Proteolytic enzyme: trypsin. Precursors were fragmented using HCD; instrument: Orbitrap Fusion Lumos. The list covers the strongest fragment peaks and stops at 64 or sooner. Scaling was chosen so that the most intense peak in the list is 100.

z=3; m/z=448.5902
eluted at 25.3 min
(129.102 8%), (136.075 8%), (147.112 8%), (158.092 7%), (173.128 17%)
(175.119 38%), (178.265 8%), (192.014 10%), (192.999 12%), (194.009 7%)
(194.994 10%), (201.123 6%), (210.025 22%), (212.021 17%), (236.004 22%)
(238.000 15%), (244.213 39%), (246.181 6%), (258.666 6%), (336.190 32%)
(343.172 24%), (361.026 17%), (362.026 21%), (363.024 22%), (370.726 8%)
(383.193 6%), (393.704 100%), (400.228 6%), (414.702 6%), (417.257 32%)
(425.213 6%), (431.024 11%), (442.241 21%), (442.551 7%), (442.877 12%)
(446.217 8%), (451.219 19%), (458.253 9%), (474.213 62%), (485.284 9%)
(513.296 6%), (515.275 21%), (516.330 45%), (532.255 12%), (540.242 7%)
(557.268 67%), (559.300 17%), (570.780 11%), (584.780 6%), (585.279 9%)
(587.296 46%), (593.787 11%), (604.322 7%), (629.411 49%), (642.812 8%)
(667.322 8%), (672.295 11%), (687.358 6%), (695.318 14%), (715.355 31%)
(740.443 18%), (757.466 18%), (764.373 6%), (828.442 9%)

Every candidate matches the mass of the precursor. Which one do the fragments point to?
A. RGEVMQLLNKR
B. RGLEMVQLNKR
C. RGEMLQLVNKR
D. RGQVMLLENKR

C fits best. Ion matches (b and y): 4 for A, 4 for B, 11 for C and 2 for D.

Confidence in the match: confident, 99%
Fragment annotation: 175.12 (y1) | 417.26 (y3) | 516.33 (y4) | 258.67 (y4^2) | 629.41 (y5) | 757.47 (y6) | 343.17 (b3) | 474.21 (b4) | 587.30 (b5) | 715.36 (b6) | 828.44 (b7) | 158.09 (y1-NH3) | 400.23 (y3-NH3) | 740.44 (y6-NH3) | 370.73 (y6-NH3^2) | 446.22 (a4) | 559.30 (a5) | 687.36 (a6)
Probable second peptide in the scan: RGLDDDRGPWR (3+), giving 442.24 (b4) | 458.25 (y3) | 515.28 (y4) | 557.27 (b5) | 672.30 (b6)